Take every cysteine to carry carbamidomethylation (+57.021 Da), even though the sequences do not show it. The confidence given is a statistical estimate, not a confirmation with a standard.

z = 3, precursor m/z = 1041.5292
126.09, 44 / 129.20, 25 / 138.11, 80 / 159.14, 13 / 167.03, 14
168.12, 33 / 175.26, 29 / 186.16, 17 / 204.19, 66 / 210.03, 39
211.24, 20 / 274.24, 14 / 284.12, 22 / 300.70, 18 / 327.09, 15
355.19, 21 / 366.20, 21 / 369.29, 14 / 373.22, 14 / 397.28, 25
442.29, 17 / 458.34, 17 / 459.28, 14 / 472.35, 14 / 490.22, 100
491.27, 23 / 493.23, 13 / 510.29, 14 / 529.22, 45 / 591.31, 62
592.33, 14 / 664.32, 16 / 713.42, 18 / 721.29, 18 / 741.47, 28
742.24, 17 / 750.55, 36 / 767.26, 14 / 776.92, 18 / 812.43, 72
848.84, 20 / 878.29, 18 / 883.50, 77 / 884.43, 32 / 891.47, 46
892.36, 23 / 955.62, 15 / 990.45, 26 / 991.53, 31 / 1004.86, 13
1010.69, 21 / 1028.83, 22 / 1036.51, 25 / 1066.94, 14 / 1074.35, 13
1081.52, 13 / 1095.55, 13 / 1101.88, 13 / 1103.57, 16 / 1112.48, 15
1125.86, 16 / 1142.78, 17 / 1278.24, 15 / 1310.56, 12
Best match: TREAAPSVAPSGLSGGGGAPGELIVNWTPMSR 90%
Modifications: none
Mass error: +1.4 ppm
Explained intensity: 46%
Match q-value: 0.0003
Protein: Contactin-2 (CNTN2, Q02246)
Residues: 705-736
Taxon: Homo sapiens
Order taken from the database: T1-A4, P6-S7, V8-A9, P10-S11, G12-G18, P20-L23, N26-W27, P29-S31
Peak identities:
y(4): 490.22
b(9): 883.50
b(8) or b(19)²⁺: 812.43
y(5): 591.31
y(7): 891.47
b(5): 529.22
y(13)²⁺: 750.55
b(9) iso1: 884.43
y(1): 175.26
y(8): 990.45
y(4) iso1: 491.27
y(7) iso1: 892.36
y(21)²⁺: 1028.83
b(23)²⁺: 1010.69
b(18)²⁺: 776.92
b(7): 713.42
b(9)²⁺: 442.29
b(4): 458.34
y(9): 1103.57
b(3)-H2O: 369.29
b(24)²⁺: 1066.94
y(5) iso1: 592.33
Imm-W: 159.14

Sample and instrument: The sample is from Homo sapiens. Sample details: material: cerebrospinal fluid; time: first demyelinating attack. Digestion enzyme: trypsin. Mass spectrometer: Orbitrap Fusion. Fragment m/z values are accurate only to about 0.5.